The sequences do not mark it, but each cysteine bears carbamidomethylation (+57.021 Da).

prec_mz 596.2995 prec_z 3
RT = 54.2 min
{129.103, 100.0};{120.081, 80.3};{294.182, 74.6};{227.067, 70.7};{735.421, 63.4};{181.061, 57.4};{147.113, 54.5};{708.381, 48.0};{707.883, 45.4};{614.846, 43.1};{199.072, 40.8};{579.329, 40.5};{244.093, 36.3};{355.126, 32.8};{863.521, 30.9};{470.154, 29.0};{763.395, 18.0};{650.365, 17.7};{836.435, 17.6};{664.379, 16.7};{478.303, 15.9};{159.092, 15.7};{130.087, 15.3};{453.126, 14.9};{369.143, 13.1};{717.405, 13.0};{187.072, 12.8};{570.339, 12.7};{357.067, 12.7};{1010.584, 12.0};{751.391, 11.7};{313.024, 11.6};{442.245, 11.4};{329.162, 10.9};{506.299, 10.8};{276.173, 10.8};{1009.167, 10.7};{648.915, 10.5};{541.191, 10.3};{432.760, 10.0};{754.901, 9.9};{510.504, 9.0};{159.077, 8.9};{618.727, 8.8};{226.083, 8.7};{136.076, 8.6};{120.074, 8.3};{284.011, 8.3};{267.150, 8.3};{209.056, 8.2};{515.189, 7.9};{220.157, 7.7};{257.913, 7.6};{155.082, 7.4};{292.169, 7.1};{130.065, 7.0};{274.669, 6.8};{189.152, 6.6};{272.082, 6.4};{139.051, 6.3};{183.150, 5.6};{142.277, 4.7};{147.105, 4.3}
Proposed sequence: EDQDAAFFKAWAIFK - 99%
Chemical formula: C86H119N19O23; Precursor error: +2.3 ppm; Intensity explained: 69%; Protein match: Interferon regulatory factor 9 (IRF9, Q00978); Position in protein: 52-66; Order taken from the database: E1-Q3, A12-I13
What each peak is: 147.11: y1, 294.18: y2, 478.30: y4, 664.38: y5, 735.42: y6, 863.52: y7, 1010.58: y8, 579.33: y9++, 614.85: y10++, 650.37: y11++, 707.88: y12++, 129.10: y1-H2O, 130.09: y1-NH3, 276.17: y2-H2O, 763.40: y13-NH3++, 227.07: b2-H2O, 355.13: b3-H2O, 470.15: b4-H2O, 541.19: b5-H2O, 159.08: internal DA-CO, 187.07: internal DA, 244.09: internal DQ, 329.16: internal AWA, 442.25: internal AWAI, 120.08: F immonium, 159.09: W immonium, 708.38: y12++ 13C

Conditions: In terms of species, the sample is from Homo sapiens. The proteins had been digested by trypsin. Method used for fragmentation: HCD.